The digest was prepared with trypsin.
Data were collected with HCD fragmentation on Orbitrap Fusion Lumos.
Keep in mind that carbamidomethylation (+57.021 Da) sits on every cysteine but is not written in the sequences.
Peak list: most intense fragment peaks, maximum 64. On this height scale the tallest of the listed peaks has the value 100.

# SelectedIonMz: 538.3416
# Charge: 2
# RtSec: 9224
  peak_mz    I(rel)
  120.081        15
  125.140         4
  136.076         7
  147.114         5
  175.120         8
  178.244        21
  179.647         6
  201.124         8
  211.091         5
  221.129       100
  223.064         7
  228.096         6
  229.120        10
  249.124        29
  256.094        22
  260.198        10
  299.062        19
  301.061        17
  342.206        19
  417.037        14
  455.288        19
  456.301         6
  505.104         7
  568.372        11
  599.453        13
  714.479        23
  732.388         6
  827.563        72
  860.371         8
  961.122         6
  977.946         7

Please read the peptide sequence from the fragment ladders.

The 2+ precursor ion, m/z 538.3416, has neutral mass 1074.669 Da.

y ions: C-terminus first, starting mass water plus a proton (19.018):
y1 147.114: +128.096 = K
y2 260.198: +113.084 = L/I
y 599.453: +339.255 = a gap, not read here
y 714.479: +115.026 = D
y 827.563: +113.084 = L/I
Taking the last y ion from MH+ leaves 248.11 = perhaps F + T (order unknown)

Sequence with mass gaps: [248.11 Da]LD[339.255 Da]LK. Leu and Ile weigh the same, so both are written L.

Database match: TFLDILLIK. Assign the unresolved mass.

TF weighs 248.116, for the gap of 248.11.
ILL weighs 339.252, for the gap of 339.255.
Its calculated mass is 1074.669 Da, and the precursor gives 1074.669.

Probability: 99%
Annotated peaks:
- 120.081: imm F
- 147.114: y1
- 201.124: LD-CO internal
- 221.129: a2
- 229.120: LD internal
- 249.124: b2
- 260.198: y2
- 342.206: LDI internal
- 455.288: LDIL internal
- 599.453: y5
- 714.479: y6
- 827.563: y7